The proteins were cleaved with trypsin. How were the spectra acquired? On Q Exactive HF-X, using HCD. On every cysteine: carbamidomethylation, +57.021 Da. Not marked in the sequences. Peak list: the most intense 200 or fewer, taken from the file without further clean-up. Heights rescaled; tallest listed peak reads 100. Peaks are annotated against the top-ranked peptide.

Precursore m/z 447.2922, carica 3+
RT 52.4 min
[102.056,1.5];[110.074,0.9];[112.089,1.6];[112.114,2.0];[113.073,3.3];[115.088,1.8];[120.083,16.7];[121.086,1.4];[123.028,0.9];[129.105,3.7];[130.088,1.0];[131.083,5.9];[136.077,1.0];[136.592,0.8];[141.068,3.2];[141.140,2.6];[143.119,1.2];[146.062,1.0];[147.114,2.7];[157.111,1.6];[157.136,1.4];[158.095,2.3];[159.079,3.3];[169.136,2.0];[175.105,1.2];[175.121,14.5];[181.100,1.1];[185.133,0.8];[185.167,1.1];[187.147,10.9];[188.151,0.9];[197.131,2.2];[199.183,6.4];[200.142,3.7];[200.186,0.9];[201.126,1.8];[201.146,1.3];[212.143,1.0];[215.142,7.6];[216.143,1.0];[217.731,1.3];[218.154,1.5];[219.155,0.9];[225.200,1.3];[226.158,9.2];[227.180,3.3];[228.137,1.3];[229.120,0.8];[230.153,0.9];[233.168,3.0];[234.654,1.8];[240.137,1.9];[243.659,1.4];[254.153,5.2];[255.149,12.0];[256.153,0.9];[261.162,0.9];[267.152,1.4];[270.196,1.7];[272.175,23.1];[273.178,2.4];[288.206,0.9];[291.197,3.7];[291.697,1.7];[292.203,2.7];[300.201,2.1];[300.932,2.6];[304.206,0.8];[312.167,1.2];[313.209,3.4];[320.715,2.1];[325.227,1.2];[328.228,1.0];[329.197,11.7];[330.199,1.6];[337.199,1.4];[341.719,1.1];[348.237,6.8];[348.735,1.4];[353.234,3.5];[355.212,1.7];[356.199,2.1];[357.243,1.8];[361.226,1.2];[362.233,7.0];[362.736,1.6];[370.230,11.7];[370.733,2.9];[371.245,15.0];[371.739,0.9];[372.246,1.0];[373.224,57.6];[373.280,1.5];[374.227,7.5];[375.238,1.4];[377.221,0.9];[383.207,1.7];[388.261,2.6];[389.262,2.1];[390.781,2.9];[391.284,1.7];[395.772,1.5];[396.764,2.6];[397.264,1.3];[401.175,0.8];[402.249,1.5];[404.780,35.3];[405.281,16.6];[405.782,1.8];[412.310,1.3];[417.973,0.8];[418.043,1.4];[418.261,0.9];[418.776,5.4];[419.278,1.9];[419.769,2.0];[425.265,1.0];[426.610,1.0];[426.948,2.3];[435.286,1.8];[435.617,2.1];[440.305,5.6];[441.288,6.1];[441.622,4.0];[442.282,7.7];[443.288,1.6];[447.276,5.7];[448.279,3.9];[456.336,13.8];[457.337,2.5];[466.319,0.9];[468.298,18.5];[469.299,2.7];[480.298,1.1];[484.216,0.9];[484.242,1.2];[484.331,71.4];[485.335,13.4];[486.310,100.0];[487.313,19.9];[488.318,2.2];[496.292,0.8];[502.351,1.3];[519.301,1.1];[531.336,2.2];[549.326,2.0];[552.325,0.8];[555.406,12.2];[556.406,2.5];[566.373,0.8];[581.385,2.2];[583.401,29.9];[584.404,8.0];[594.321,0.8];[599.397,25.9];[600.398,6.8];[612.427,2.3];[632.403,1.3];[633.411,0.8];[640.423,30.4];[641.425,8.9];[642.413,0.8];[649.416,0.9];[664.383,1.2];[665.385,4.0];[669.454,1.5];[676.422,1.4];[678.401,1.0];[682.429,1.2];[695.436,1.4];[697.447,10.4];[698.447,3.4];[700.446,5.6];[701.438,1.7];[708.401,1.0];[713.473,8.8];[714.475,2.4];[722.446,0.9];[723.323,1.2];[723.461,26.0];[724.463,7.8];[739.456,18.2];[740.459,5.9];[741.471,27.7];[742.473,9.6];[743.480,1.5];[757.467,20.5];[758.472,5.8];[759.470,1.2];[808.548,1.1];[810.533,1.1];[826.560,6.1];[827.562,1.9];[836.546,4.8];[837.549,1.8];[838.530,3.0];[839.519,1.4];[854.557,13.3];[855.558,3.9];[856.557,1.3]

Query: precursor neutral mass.
1338.855 Da, the result of (m/z minus 1.00728) times 3.

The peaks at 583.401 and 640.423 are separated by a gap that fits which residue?
The step is 57.022; glycine (G) has residue mass 57.021 and matches it.

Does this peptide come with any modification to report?
No, none to report.

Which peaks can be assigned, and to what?
486.31 y4
484.33 b4
373.22 y3
640.42 b6
583.40 b5
741.47 b7
723.46 b7-H2O
599.40 y5
272.18 y2
757.47 y7
487.31 y4 isotope
468.30 y4-H2O
739.46 y7-H2O
371.25 b3
175.12 y1
456.34 a4
485.34 b4 isotope
854.56 b8
555.41 a5
255.15 y2-NH3
370.23 y7-H2O(2+)
187.15 int IT-CO
742.47 b7 isotope
641.43 b6 isotope
713.47 a7
584.40 b5 isotope
724.46 b7-H2O isotope
215.14 int IT
374.23 y3 isotope
362.23 b7-H2O(2+)
600.40 y5 isotope
199.18 int LL-CO
441.29 p-H2O(3+)
826.56 a8
740.46 y7-H2O isotope
131.08 int GT-CO
758.47 y7 isotope
700.45 y6
418.78 b8-H2O(2+)
836.55 b8-H2O
441.62 p-H2O(3+) isotope
855.56 b8 isotope
291.20 y5-H2O(2+)
353.23 b3-H2O
227.18 int LL
159.08 int GT
141.07 int GT-H2O
838.53 y8-H2O
370.73 y7-H2O(2+) isotope
469.30 y4-H2O isotope
556.41 a5 isotope
457.34 a4 isotope
714.48 a7 isotope
273.18 y2 isotope
158.10 y1-NH3
612.43 a6
197.13 int IT-H2O
581.39 y5-H2O
488.32 y4 2nd isotope
300.20 y5(2+)
356.20 y3-NH3
320.72 b6(2+)
419.77 y8-H2O(2+)
827.56 a8 isotope
419.28 b8-H2O(2+) isotope
837.55 b8-H2O isotope
234.65 y4-H2O(2+)
355.21 y3-H2O
270.20 b2
291.70 y5-H2O(2+) isotope
112.09 Imm-R-NH3
362.74 b7-H2O(2+) isotope
157.11 y1-H2O
743.48 b7 2nd isotope
243.66 y4(2+)
856.56 b8 2nd isotope
759.47 y7 2nd isotope
682.43 y6-H2O
341.72 y6-H2O(2+)
372.25 b3 isotope
328.23 int ITL
466.32 b4-H2O
188.15 int IT-CO isotope
200.19 int LL-CO isotope
256.15 y2-NH3 isotope
136.59 y2(2+)
566.37 b5-NH3

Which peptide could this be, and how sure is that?
RITLVGTLLTPR
Estimated probability: 0.99
Alternative assignments: none

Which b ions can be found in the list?
b2, b3, b4, b5, b6, b7 and b8.

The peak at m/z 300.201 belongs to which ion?
That peak, m/z 300.201, is y5(2+): the last 5 residues (LLTPR), charge 2+.